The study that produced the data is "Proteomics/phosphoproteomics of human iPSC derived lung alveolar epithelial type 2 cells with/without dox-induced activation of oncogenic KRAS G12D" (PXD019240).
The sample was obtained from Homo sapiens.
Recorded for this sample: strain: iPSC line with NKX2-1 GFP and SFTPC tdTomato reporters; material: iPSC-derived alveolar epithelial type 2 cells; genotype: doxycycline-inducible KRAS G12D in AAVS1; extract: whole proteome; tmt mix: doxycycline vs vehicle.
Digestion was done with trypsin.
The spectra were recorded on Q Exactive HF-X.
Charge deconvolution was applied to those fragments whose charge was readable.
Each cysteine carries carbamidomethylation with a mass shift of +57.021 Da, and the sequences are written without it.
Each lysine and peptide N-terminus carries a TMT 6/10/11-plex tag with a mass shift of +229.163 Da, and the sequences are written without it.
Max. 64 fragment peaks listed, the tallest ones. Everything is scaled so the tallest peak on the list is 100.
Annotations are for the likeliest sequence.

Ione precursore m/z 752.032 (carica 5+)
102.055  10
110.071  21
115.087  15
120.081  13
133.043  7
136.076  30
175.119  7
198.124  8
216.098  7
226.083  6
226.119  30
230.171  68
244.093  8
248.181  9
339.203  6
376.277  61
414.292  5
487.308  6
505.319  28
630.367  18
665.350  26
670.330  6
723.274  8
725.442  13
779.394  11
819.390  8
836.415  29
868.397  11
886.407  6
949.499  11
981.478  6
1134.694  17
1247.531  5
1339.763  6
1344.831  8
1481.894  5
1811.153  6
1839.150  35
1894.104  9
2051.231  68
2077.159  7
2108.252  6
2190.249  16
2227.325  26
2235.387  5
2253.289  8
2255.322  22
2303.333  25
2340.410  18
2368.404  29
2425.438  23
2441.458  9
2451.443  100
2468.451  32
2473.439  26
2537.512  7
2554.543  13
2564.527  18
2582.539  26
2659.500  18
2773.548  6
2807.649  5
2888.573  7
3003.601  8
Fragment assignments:
  376.277 y1+
  505.319 y2+
  665.350 y3+
  779.394 y4+
  836.415 y5+
  949.499 y6+
  630.367 b4+
  1134.694 b6+
  1344.831 b8+
  1481.894 b9+
  1839.150 b10+
  2051.231 b12+
  2108.252 b13+
  2255.322 b14+
  2368.404 b15+
  2582.539 b17+
  2807.649 b19+
  487.308 y2-H2O+
  819.390 y5-NH3+
  2451.443 b16-H2O+
  2564.527 b17-H2O+
  1811.153 a10+
  2227.325 a14+
  2340.410 a15+
  2554.543 a17+
  198.124 internal PQ-CO
  226.119 internal PQ
  339.203 internal LPQ
  102.055 E immonium
  110.071 H immonium
  120.081 F immonium
  133.043 C(cam) immonium
  230.171 tag ion
Top candidate: ATLDFKPLHKPN[Deamidated]GFITLPQLGNCEK
Confidence: probable
Mods: deamidation on N12
Molecular formula: C161[13C]16H283N37[15N]4O45S
Calculated mass: 3755.1256 Da
Intensity explained: 68%
Protein match: Ubiquitin-associated protein 1 (UBAP1, Q9NZ09)
Neutral mass: 3755.124 Da
Residues whose order the peaks leave open: A1-D4, F5-K6, P7-L8, P11-N12, T16-L17, P18-Q19